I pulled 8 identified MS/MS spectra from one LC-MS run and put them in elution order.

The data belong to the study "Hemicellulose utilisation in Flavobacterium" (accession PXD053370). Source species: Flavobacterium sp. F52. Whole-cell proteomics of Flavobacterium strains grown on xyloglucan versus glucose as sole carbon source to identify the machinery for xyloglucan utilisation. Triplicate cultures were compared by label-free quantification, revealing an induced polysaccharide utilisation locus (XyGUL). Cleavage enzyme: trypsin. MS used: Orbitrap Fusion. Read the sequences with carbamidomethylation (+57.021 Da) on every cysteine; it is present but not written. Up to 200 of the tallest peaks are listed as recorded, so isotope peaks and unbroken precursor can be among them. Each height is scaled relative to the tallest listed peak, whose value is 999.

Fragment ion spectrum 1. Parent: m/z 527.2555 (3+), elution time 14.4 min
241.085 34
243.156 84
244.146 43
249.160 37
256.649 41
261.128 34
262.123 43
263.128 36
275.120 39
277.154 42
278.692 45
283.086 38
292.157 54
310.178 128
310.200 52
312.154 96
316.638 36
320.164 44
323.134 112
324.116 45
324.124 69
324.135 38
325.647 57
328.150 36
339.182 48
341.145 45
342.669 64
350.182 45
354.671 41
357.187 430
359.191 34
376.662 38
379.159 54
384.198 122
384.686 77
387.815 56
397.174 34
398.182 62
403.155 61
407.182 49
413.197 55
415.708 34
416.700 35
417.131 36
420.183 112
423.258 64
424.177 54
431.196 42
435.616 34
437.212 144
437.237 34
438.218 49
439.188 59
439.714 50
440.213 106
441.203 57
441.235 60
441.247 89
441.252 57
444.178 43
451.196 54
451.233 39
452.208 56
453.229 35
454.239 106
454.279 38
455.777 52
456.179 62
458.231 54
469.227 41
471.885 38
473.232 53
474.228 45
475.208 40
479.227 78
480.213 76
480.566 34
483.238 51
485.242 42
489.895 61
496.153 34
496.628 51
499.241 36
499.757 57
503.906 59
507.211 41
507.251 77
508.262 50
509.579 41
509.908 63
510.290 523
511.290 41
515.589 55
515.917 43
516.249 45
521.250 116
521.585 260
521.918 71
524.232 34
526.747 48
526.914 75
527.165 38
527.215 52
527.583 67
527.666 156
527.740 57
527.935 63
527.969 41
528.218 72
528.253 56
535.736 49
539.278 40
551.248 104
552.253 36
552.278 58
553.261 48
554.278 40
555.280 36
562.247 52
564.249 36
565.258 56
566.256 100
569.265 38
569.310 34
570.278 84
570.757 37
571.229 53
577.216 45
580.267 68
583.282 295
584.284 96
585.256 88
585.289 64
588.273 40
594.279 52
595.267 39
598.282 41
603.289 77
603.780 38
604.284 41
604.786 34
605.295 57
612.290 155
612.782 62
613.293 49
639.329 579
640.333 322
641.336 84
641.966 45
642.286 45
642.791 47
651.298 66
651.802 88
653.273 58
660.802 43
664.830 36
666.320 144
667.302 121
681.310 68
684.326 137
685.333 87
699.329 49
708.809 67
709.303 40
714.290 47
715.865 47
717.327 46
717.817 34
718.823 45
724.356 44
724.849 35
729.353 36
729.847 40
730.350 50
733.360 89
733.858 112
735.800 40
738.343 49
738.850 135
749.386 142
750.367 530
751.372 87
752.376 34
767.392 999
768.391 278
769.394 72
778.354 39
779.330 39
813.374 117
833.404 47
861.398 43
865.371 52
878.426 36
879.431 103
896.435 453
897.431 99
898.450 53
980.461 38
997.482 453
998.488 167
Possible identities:
#1 NKNPETEQESLYK	high
Modified residues: none | Cleavages seen: 11 of 12
Peak labels: y6 767.392, y5 639.329, y6-NH3 750.367, y4 510.290, y7 896.435, y8 997.482, b3 357.187, y5 isotope 640.333, b5 583.282, y6 isotope 768.391, precursor-NH3^3 521.585, y8 isotope 998.488, y10^2 612.290, b4-NH3 437.212, b6-H2O 666.320, y6-H2O 749.386, b6 684.326, y2 310.178, y6^2 384.198, b6-NH3 667.302, b7 813.374, precursor-H2O^3 521.250, int NPE-H2O 323.134, y12^2 isotope 733.858, y7-NH3^2 440.213, b4 454.239, b5-NH3 566.256, y7 isotope 897.431, b5 isotope 584.284, y12^2 733.360, b6 isotope 685.333, y6-NH3 isotope 751.372, y5 2nd isotope 641.336, y10-H2O^2 603.289, y6 2nd isotope 769.394, precursor-NH3^3 isotope 521.918, b12-NH3^2 708.809, b5 2nd isotope 585.289, b6^2 342.669, y3 423.258, b7-H2O^2 398.182, y7-H2O^2 439.714, b4-NH3 isotope 438.218, b9^2 535.736, int PETEQE 714.290, b12^2 717.327, int NPE 341.145, y12-H2O^2 724.356, y11-NH3^2 660.802, int LY 277.154, y4 isotope 511.290, y10-NH3^2 isotope 604.284, int NPE-H2O isotope 324.135, y10-NH3^2 603.780, y8-NH3 980.461, int LY-CO 249.160, y8^2 499.241, int PET 328.150, y7-H2O 878.426, y12-NH3^2 724.849, y10-NH3^2 2nd isotope 604.786, y6-NH3 2nd isotope 752.376

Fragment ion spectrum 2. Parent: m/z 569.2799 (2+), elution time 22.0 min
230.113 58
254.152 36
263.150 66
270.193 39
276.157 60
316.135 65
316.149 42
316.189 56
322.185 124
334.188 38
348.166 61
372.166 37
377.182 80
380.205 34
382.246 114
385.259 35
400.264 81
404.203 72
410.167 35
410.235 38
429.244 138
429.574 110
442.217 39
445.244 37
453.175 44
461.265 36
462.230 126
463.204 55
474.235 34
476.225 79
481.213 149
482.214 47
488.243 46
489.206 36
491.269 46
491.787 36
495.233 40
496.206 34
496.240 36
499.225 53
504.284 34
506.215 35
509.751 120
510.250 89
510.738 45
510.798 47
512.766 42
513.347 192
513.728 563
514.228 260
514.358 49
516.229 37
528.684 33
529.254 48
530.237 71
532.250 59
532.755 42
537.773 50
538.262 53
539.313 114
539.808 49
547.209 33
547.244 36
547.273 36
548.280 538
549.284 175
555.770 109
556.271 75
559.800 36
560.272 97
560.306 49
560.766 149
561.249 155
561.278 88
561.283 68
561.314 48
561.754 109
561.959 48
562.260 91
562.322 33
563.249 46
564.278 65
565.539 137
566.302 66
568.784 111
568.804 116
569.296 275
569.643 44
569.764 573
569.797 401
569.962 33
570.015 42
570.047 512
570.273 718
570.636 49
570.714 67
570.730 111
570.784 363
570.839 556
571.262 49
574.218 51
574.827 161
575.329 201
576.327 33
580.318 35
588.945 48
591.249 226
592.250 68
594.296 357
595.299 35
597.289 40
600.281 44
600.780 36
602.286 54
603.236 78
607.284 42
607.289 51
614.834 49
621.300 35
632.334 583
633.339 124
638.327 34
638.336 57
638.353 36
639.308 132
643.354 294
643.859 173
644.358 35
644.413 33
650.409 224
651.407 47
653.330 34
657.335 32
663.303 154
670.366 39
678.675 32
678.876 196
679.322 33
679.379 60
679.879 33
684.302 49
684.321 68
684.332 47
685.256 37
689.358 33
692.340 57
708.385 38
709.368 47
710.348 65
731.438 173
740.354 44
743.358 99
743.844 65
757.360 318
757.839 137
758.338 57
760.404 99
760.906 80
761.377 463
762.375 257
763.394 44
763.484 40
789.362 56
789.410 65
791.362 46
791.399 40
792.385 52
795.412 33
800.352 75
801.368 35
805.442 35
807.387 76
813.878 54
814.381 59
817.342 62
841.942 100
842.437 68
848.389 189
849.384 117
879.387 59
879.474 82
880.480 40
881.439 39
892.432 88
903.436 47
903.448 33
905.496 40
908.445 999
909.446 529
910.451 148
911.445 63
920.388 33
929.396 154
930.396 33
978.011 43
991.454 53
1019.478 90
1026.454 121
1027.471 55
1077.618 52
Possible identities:
#1 TQFEGLESAR	high
Modified residues: none | Cleavages seen: 5 of 9
Peak labels: y8 908.445, y6 632.334, y8 isotope 909.446, y7 761.377, y7 isotope 762.375, precursor-NH3^2 560.766, y8 2nd isotope 910.451, y4 462.230, y6 isotope 633.339, y9-H2O^2 509.751, precursor-H2O^2 560.272, y9-NH3 1019.478, y9-H2O^2 isotope 510.250, b3 377.182, b2 230.113, b5 563.249
Looks chimeric with: HGQSAIYYAHAGAGELHLRPK [z=4] - y3 400.264, b5 481.213, y4 513.347, b6 594.296, y5 650.409, b7 757.360, y10 1077.618

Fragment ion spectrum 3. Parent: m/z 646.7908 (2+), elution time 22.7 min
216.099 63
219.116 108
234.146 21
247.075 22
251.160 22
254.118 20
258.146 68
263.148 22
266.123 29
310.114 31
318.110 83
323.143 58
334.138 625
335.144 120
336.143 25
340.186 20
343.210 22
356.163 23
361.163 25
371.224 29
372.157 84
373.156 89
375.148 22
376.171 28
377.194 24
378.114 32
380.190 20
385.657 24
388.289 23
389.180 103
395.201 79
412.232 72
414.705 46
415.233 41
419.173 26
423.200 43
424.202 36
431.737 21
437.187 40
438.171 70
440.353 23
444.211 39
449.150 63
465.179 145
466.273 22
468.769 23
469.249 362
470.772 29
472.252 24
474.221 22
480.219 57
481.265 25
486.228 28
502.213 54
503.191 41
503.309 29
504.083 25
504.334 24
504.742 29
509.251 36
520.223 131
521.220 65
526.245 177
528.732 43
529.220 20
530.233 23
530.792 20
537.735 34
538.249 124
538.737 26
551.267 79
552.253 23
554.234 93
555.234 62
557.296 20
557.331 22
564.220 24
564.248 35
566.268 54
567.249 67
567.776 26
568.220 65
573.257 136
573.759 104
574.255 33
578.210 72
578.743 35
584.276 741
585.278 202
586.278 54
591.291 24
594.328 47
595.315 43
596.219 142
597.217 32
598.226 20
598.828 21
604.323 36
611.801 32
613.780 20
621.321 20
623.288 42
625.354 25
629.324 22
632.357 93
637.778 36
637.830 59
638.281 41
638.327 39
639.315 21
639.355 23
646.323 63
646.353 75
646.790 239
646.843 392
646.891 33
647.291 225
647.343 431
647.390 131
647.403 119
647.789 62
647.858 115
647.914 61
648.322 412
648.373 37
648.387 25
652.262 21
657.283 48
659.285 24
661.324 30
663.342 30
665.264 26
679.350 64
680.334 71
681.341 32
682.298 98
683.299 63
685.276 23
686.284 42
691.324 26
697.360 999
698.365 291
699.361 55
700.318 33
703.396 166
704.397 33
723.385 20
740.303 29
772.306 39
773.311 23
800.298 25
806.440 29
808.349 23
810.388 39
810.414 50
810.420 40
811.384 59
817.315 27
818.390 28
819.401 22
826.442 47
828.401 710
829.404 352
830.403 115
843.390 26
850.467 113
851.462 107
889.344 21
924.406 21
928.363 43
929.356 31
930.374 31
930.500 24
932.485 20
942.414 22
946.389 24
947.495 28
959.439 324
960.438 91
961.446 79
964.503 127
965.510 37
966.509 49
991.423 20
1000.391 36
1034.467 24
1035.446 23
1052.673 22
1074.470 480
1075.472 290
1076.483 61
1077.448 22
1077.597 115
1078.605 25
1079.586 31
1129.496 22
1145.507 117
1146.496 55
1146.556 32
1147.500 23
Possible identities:
#1 FADMMIDGHQK	high
Modified residues: none | Cleavages seen: 8 of 10
Peak labels: y6 697.360, y5 584.276, y7 828.401, b3 334.138, y9 1074.470, y4 469.249, y7 isotope 829.404, y8 959.439, y6 isotope 698.365, y9 isotope 1075.472, precursor^2 646.790, precursor^2 isotope 647.291, y5 isotope 585.278, b4 465.179, b5 596.219, y10^2 573.257, b3 isotope 335.144, y10 1145.507, y7 2nd isotope 830.403, b2 219.116, y10^2 isotope 573.759, y8 isotope 960.438, int ADM 318.110, y3-NH3 395.201, y8 2nd isotope 961.446, y3 412.232, b5-H2O 578.210, y6-NH3 680.334, int DGHQ 438.171, y2-NH3 258.146, y5-NH3 567.249, a5 568.220, y6-H2O 679.350, int ADMM 449.150, y9 2nd isotope 1076.483, y7-NH3 811.384, int GHQ 323.143, y8^2 480.219, y5-H2O 566.268, y5 2nd isotope 586.278, y7^2 414.705, int IDGH 423.200, y9-H2O^2 528.732, precursor-NH3^2 638.281, a4 437.187, y7-H2O 810.388, precursor-H2O^2 637.778, b9-H2O 1000.391, y10-H2O^2 564.248, y9^2 537.735, y10^2 2nd isotope 574.255, b5 isotope 597.217, int DMM 378.114, y6-NH3 isotope 681.341, int DGH 310.114, int HQ 266.123, int MMI 376.171, int DM 247.075, y8-NH3 942.414, y9-NH3^2 529.220, b5 2nd isotope 598.226
Looks chimeric with: SQLNFAEDKIK [z=2] - b2 216.099, y3 388.289, y5 632.357, b6 661.324, y6 703.396, y7 850.467, y8 964.503, y9 1077.597

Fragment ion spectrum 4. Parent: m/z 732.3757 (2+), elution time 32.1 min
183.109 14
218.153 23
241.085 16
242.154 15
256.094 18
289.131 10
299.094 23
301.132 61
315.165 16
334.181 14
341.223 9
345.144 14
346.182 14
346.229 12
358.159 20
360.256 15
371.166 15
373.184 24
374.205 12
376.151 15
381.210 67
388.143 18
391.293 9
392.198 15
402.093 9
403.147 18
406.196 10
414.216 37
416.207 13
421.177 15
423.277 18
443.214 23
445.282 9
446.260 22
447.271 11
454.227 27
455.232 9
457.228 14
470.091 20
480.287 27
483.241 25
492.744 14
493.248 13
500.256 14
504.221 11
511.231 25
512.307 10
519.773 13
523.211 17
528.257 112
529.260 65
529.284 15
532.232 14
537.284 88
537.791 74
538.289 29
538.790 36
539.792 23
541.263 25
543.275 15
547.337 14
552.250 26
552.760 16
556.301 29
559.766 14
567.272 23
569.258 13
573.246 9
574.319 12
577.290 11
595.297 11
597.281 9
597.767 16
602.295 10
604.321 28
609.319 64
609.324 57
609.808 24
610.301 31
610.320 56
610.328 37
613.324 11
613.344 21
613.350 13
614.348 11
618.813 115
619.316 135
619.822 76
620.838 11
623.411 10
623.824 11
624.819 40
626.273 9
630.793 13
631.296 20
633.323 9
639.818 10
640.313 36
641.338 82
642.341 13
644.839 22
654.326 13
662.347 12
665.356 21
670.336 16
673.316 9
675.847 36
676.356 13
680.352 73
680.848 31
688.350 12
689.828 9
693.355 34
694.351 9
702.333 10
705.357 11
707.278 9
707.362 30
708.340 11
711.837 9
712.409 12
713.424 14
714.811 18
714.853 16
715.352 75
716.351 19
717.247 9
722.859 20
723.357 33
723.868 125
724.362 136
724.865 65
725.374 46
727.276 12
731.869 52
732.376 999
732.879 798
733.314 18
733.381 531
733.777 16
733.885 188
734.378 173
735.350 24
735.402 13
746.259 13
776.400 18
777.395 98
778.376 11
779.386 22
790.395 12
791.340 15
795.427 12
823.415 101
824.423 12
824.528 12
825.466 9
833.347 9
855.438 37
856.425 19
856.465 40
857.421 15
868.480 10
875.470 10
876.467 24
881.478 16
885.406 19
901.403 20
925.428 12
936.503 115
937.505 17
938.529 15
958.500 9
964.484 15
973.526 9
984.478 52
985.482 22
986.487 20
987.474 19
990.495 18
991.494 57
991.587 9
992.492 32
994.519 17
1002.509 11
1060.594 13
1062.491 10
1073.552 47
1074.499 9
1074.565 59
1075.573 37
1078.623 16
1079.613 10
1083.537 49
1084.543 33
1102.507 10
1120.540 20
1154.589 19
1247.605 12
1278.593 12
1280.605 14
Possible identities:
#1 NLYHIVDEVYAK	high
Modified residues: none | Cleavages seen: 9 of 11
Peak labels: precursor^2 732.376, precursor^2 isotope 732.879, precursor^2 2nd isotope 733.381, precursor^2 3rd isotope 733.885, y6 724.362, y10^2 isotope 619.316, precursor-NH3^2 723.868, y10^2 618.813, y8 936.503, b4 528.257, y7 823.415, y9^2 537.284, b5 641.338, y10^2 2nd isotope 619.822, y9^2 isotope 537.791, y3 381.210, b4 isotope 529.260, y9 isotope 1074.565, y5 609.324, b8 984.478, b9 1083.537, y9 1073.552, b7 855.438, y9 2nd isotope 1075.573, int LYH 414.216, y9^2 3rd isotope 538.790, b9 isotope 1084.543, y10-NH3^2 610.301, y9^2 2nd isotope 538.289, y4 480.287, b4-NH3 511.231, b3-H2O 373.184, y10-H2O^2 609.808, int VDEV 443.214, y2 218.153, b8 isotope 985.482, a5 613.344, b8 2nd isotope 986.487, y8 isotope 937.505, int IVDE 457.228, b8^2 492.744, b5 isotope 642.341, b8^2 isotope 493.248, y7 isotope 824.423, a5 isotope 614.348
Looks chimeric with: ALGTEDVACVIDAK [z=2] - y4 446.260, y6 705.357, y7 776.400, y8 875.470, y9 990.495

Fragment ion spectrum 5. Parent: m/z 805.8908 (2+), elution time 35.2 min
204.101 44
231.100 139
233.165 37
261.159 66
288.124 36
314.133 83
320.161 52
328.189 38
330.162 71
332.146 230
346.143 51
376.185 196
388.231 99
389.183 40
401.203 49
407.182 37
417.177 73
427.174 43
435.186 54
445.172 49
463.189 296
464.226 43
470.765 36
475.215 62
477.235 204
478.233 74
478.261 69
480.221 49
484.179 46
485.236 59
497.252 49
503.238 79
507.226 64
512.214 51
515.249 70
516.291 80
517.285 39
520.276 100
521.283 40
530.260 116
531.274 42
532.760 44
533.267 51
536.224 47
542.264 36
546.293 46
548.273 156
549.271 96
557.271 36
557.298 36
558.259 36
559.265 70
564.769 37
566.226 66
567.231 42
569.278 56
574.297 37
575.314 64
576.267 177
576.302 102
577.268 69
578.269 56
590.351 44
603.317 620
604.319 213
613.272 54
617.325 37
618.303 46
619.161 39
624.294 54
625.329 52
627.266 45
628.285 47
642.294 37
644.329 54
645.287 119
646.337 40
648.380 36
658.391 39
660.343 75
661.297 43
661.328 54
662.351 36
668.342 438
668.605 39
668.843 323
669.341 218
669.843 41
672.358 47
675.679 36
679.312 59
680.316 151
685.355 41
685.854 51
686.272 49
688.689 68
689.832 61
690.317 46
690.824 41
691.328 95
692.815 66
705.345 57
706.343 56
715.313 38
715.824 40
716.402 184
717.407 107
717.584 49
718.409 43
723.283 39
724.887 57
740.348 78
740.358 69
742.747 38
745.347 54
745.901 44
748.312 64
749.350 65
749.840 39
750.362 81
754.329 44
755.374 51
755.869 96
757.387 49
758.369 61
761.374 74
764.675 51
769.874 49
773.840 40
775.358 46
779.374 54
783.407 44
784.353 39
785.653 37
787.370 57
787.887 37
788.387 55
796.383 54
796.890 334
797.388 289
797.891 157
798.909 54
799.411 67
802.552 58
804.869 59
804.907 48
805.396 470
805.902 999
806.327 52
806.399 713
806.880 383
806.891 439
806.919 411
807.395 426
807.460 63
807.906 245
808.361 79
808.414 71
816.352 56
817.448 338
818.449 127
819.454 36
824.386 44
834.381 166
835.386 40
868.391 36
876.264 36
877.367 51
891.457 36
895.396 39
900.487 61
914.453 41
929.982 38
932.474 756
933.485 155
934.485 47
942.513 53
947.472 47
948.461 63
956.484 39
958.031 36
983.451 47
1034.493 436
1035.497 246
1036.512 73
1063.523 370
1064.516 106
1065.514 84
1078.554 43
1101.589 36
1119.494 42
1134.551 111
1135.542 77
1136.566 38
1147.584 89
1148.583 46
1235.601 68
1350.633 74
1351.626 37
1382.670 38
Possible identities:
#1 LFDTAMDTISQGGVR	high
Modified residues: none | Cleavages seen: 11 of 14
Peak labels: y9 932.474, y6 603.317, y10 1063.523, y8 817.448, precursor-H2O^2 796.890, precursor-H2O^2 isotope 797.388, y6 isotope 604.319, b4 477.235, b3 376.185, y7 716.402, precursor-H2O^2 2nd isotope 797.891, b5 548.273, y9 isotope 933.485, y8 isotope 818.449, b5-H2O 530.260, y11 1134.551, y7 isotope 717.407, a5 520.276, y4 388.231, y5 516.291, y14-H2O^2 740.348, y13 1350.633, int DTI 330.162, y11-NH3^2 559.265, y12 1235.601, b2 261.159, y14^2 749.350, b6 679.312, int FDTA 435.186, b8-H2O 877.367, y9 2nd isotope 934.485, y12^2 618.303, b6-H2O 661.297, y7 2nd isotope 718.409, y9-H2O 914.453, a5 isotope 521.283, b8 895.396, a2 233.165, y13 isotope 1351.626, y8 2nd isotope 819.454
Looks chimeric with: TETMISLEESINDK [z=2] - b3 332.146, b5 576.267, y7 834.381, y9 1034.493, y10 1147.584

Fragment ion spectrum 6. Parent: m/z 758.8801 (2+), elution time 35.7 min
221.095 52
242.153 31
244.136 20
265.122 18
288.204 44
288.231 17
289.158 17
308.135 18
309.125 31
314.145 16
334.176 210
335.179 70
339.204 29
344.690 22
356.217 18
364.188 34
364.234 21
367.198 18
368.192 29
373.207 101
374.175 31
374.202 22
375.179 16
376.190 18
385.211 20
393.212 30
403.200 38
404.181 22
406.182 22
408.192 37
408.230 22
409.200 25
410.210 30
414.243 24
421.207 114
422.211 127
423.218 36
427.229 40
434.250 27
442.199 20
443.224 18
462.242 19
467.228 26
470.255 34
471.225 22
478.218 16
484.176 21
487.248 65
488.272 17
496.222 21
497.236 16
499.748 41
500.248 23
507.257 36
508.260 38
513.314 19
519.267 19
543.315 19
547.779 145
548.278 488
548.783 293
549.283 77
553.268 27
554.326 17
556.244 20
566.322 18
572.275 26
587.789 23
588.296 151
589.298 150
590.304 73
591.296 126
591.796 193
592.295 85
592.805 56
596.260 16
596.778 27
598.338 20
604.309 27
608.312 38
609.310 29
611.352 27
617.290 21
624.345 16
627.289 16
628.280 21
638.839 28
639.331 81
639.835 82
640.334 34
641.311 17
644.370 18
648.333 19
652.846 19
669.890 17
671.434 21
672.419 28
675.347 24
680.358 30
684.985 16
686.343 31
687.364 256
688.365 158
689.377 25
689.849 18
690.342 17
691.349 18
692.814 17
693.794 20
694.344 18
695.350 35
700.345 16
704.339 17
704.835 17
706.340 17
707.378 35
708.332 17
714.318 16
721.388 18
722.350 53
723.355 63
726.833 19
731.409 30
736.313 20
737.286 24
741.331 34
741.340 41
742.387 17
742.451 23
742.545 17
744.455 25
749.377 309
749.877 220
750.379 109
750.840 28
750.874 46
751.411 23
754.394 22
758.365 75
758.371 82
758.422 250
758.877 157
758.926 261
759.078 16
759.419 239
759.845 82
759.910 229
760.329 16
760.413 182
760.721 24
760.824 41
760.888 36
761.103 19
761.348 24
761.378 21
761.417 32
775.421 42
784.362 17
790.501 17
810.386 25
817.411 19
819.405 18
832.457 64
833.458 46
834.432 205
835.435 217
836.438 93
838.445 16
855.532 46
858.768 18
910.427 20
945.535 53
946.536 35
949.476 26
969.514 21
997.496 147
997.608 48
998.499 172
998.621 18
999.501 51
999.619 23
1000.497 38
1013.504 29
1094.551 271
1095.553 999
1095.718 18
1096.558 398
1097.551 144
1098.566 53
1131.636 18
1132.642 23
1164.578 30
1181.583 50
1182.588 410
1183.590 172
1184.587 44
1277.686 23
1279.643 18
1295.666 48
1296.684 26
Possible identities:
#1 ANVHPYDVIVSM(ox)R	fairly high
Modified residues: oxidation on M12 | Cleavages seen: 5 of 12
Peak labels: y9 1095.553, y9^2 548.278, y9 isotope 1096.558, y9^2 isotope 548.783, y7 835.435, y8 998.499, precursor^2 758.877, b4 422.211, y7 isotope 836.438, y9^2 2nd isotope 549.283, y12^2 723.355, y8 isotope 999.501, y8^2 499.748, y4 508.260, y8 2nd isotope 1000.497, b4 isotope 423.218, y5-NH3 604.309, y8^2 isotope 500.248, b5 519.267, y7-H2O 817.411
Looks chimeric with: GYLSPYFVTNPEK [z=2] - b3 334.176, y3 373.207, b4 421.207, y4 487.248, y5 588.296, y6 687.364, y7 834.432, y8 997.496, y9 1094.551, y10 1181.583

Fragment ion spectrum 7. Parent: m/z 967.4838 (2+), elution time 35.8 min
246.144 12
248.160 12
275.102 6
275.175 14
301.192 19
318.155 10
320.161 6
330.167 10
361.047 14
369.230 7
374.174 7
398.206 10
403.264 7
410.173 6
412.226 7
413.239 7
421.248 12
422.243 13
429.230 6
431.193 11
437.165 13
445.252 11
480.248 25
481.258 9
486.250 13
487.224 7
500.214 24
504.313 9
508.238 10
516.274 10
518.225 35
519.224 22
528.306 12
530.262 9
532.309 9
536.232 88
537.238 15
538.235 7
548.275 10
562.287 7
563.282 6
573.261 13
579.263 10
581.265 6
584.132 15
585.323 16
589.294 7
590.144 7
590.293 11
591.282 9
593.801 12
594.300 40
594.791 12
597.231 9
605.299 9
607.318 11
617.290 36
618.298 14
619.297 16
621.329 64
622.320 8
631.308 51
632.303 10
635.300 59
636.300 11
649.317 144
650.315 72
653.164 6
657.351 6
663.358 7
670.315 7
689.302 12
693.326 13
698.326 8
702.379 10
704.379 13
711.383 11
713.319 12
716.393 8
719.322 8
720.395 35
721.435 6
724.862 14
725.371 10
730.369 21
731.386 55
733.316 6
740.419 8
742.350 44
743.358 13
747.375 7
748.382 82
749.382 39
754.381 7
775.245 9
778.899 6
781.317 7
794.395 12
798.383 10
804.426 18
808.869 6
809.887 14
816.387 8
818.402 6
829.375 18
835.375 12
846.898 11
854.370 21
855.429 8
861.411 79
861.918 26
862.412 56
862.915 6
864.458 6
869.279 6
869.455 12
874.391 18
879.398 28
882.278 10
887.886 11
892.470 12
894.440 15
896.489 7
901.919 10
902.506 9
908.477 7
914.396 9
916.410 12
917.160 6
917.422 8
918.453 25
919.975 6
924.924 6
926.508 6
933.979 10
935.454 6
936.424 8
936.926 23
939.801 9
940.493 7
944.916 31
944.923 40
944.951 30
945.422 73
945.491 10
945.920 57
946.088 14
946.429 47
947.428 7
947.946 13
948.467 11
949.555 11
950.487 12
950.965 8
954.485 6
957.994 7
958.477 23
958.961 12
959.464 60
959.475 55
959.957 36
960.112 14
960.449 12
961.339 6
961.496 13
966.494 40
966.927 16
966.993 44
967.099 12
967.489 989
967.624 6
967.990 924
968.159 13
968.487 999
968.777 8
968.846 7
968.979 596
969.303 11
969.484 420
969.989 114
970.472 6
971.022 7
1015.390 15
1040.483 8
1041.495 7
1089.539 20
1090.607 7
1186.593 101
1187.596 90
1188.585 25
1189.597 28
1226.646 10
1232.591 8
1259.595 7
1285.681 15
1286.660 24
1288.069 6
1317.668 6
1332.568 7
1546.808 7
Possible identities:
#1 VISEGYVPPIHDFTMTK	high
Modified residues: none | Cleavages seen: 11 of 16
Peak labels: precursor^2 2nd isotope 968.487, precursor^2 967.489, precursor^2 isotope 967.990, b6 649.317, y10 1186.593, y10 isotope 1187.596, b7 748.382, y15^2 861.411, b6 isotope 650.315, b6-H2O 631.308, y6 742.350, b7 isotope 749.382, a7 720.395, y7 879.398, y15^2 isotope 861.918, y4 480.248, precursor-H2O^2 958.477, b7-H2O 730.369, y9 1089.539, b16^2 894.440, y11 1285.681, y12^2 724.862, b5 486.250, y6 isotope 743.358, int SEGY 437.165, y10^2 593.801, y2 248.160, precursor-NH3^2 958.961, int PPIH 445.252, int ISE 330.167, int GYV 320.161, b4 429.230

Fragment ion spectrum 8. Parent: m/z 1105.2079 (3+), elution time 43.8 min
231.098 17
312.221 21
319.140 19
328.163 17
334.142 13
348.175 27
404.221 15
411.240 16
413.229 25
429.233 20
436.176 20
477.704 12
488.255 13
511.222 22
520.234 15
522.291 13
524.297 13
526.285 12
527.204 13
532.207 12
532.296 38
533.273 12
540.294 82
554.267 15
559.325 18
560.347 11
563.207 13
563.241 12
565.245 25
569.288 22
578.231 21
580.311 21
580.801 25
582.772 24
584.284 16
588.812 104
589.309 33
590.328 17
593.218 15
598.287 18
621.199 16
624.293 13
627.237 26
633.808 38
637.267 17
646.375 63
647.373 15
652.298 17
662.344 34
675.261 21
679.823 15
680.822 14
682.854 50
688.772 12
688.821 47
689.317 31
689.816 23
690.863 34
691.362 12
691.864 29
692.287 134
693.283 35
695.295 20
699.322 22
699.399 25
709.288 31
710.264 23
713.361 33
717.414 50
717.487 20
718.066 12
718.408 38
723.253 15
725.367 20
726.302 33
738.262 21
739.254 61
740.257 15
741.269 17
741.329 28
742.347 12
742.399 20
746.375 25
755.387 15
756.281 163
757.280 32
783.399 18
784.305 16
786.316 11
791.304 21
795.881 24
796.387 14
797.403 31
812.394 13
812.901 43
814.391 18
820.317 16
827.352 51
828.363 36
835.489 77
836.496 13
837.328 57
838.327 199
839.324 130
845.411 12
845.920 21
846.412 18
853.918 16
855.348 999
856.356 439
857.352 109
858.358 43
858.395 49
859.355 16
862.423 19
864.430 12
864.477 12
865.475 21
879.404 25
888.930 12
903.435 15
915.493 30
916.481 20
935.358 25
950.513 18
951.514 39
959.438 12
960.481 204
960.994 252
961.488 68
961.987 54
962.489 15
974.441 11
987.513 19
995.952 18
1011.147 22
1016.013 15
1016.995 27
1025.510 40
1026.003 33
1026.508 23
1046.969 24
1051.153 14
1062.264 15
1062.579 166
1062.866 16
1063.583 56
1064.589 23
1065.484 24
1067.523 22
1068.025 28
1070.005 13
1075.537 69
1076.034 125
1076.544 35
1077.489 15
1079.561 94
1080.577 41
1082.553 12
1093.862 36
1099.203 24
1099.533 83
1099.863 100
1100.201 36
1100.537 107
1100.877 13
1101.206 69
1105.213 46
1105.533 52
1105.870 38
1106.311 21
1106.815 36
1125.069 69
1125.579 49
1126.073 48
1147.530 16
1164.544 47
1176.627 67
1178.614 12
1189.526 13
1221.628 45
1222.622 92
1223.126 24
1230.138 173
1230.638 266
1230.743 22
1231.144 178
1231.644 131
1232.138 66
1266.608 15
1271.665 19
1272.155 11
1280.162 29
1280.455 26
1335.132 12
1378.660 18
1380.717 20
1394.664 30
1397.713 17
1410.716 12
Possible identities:
#1 EYADNYVPIVTEPVVDEGFNPTFASGELLK	fairly high
Modified residues: none | Cleavages seen: 16 of 29
Peak labels: b7 855.348, b7 isotope 856.356, y23^2 isotope 1230.638, y18^2 960.481, b7-NH3 838.327, y23^2 2nd isotope 1231.144, y23^2 1230.138, y10 1062.579, b6 756.281, y23^2 3rd isotope 1231.644, b7-NH3 isotope 839.324, y20^2 isotope 1076.034, precursor-NH3^3 3rd isotope 1100.537, y11^2 588.812, precursor-NH3^3 isotope 1099.863, precursor-NH3^3 1099.533, y20^2 1075.537, y21^2 1125.069, y11 1176.627, y6 646.375, b6-NH3 739.254, b7-H2O 837.328, y10 isotope 1063.583, a7 827.352, y7 717.414, y21^2 isotope 1125.579, y21^2 2nd isotope 1126.073, b10 1164.544, precursor^3 1105.213, y23-NH3^2 1221.628, y15^2 812.901, a7 isotope 828.363, precursor-NH3^3 2nd isotope 1100.201, y20^2 2nd isotope 1076.544, y12^2 662.344, y13^2 690.863, y11^2 isotope 589.309, b6 isotope 757.280, b12 1394.664, y7-H2O 699.399, y14-H2O^2 746.375, b8-NH3 935.358, b9 1065.484, precursor-H2O^3 1099.203, y10 2nd isotope 1064.589, y11-NH3^2 580.311, b6-H2O 738.262, y13 1380.717, y16^2 862.423, int GFN 319.140, int TE 231.098, b10-NH3 1147.530, y16-NH3^2 853.918, b5 593.218, y6 isotope 647.373, y19-H2O^2 1016.013, y14^2 755.387, y17-NH3^2 903.435, b6-NH3 isotope 740.257, y8 864.477, y13^2 isotope 691.362